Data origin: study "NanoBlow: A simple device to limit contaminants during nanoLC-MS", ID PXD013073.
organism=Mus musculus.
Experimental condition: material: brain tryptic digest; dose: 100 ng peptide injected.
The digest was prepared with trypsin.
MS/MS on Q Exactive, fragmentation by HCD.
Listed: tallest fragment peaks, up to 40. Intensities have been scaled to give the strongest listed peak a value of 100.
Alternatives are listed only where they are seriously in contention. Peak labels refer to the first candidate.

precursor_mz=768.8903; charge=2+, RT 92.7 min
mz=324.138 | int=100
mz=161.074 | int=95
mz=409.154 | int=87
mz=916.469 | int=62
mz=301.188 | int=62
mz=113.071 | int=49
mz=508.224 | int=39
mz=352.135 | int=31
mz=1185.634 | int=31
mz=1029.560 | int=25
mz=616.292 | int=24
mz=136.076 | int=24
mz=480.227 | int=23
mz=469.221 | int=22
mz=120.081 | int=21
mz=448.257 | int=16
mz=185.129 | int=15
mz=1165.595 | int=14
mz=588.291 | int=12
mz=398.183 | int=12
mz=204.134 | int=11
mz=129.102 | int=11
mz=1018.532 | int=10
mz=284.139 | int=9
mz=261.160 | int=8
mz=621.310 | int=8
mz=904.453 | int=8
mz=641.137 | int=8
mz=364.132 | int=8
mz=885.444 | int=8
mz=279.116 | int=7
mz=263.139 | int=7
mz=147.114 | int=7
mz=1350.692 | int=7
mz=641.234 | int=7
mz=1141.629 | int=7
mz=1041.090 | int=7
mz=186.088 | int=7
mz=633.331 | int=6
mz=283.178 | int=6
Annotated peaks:
  147.114 y1 +K
  204.134 y2 +G
  301.188 y3 +P
  448.257 y4 +F
  633.331 y6 +NA
  916.469 y8 +PW
  1029.560 y9 +L
  1185.634 y11 +GV
  352.135 b2 +[Carbamidomethyl]-MY
  409.154 b3 +G
  508.224 b4 +V
  621.310 b5 +L
  904.453 b7 +PW
  129.102 y1-H2O
  283.178 y3-H2O
  161.074 a1
  324.138 a2
  480.227 a4
  186.088 int NA
  284.139 int PW
  398.183 int PWN
  469.221 int PWNA
  616.292 int PWNAF
  120.081 Imm-F
  136.076 Imm-Y
Best match: [Carbamidomethyl]-MYGVLPWNAFPGK
Certainty: more likely than not
Observed mass: 1535.766 Da